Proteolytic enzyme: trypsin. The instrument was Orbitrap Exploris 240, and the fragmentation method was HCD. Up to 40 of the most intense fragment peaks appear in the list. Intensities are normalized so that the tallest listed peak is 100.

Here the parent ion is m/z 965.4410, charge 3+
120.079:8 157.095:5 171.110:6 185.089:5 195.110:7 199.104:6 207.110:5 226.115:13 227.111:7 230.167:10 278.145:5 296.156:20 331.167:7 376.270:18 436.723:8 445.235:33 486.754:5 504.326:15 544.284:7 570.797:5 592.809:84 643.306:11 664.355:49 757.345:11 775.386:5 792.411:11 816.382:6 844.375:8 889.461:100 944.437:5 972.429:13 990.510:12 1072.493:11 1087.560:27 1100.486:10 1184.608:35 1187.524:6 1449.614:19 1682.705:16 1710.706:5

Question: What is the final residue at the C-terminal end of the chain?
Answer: Lysine, i.e. K.

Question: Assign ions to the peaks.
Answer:
120.079,F immonium
157.095,internal SP-28
171.110,internal PT-28
185.089,internal SP
195.110,internal PP
199.104,internal PT
226.115,internal PQ
227.111,b2-17
230.167,whole tag
278.145,internal PPT-18
296.156,internal PPT
331.167,b3
376.270,y1
436.723,y5-17^2+
445.235,y5^2+
486.754,y6-18^2+
504.326,y2
544.284,y7^2+
592.809,y8^2+
643.306,b6
664.355,y3
757.345,b7
775.386,y4-17
792.411,y4
816.382,a8
844.375,b8
889.461,y5
944.437,a9
972.429,b9
990.510,y6
1072.493,a10
1087.560,y7
1100.486,b10
1184.608,y8
1187.524,b11
1449.614,b13
1682.705,a16
1710.706,b16

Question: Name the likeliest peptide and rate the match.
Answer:
1. SRSPSQNSQQSFDSSSPPTPQC[Carbamidomethyl]QK[TMT6plex], very high, 99%

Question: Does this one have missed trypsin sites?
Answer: 1 (after R2).

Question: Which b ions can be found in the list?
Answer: b3, b6, b7, b8, b9, b10, b11, b13 and b16.

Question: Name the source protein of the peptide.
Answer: Breakpoint cluster region protein (Bcr, Q6PAJ1), residues 369 to 392.